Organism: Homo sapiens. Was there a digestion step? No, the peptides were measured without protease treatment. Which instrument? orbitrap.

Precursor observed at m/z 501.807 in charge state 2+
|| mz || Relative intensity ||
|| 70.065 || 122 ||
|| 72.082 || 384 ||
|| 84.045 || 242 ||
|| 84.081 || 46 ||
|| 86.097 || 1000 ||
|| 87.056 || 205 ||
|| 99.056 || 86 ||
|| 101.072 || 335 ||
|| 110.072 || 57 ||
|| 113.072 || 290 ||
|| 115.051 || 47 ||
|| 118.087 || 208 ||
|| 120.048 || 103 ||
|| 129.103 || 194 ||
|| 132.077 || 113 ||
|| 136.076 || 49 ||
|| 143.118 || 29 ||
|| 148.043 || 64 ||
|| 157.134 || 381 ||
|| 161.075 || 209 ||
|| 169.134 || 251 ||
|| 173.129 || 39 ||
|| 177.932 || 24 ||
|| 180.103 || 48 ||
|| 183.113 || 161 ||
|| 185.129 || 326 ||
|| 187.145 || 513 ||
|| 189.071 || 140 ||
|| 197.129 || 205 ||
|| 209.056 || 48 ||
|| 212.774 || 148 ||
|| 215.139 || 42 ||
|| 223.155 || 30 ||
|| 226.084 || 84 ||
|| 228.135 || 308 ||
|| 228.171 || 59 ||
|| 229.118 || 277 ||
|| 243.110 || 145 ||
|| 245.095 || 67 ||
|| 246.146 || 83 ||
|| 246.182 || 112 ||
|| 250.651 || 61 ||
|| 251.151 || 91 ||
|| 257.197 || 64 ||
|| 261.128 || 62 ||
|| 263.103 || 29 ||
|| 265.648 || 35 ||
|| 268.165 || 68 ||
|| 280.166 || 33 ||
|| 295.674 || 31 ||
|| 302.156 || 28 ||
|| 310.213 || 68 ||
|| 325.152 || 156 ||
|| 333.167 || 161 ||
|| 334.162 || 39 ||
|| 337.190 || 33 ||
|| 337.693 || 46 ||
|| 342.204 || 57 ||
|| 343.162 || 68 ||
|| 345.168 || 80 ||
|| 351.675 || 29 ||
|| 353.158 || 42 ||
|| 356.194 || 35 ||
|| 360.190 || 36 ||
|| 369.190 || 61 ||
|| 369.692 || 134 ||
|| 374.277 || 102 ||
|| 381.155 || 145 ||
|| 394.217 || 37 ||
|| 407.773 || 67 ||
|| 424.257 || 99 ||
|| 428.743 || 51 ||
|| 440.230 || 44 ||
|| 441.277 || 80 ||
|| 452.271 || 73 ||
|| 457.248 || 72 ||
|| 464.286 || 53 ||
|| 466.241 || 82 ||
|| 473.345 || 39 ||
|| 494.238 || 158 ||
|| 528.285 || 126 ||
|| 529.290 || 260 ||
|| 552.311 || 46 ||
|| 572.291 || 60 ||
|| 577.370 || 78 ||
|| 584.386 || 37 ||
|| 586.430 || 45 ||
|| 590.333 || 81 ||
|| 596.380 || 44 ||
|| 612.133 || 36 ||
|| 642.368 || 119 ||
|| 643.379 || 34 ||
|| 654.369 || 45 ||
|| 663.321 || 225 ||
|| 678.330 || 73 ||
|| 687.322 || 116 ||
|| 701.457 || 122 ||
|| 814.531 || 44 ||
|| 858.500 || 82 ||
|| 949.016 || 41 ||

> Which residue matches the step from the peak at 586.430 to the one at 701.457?
The distance between the peaks is 115.027, which fits the residue mass of aspartate (D), 115.027.

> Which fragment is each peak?
72.082 imm. V
84.081 imm. K-NH3
86.097 imm. L/I
118.087 y1
161.075 a2
189.071 b2
228.171 y2-H2O
246.182 y2
302.156 b3
342.204 int(LDL)
374.277 y3
407.773 y7^2
464.286 y8-H2O^2
473.345 y4
586.430 y5
701.457 y6
814.531 y7

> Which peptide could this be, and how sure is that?
GMLDLVKKV
Chance of being right: 0.99

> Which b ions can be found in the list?
b2 and b3.

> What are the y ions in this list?
y1, y2, y3, y4, y5, y6 and y7.

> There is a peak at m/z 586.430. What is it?
At m/z 586.430: y5, corresponding to the last 5 residues (LVKKV), charge 1+.

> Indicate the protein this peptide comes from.
Glucocorticoid modulatory element-binding protein 2 (GMEB2, Q9UKD1), residues 289 to 297.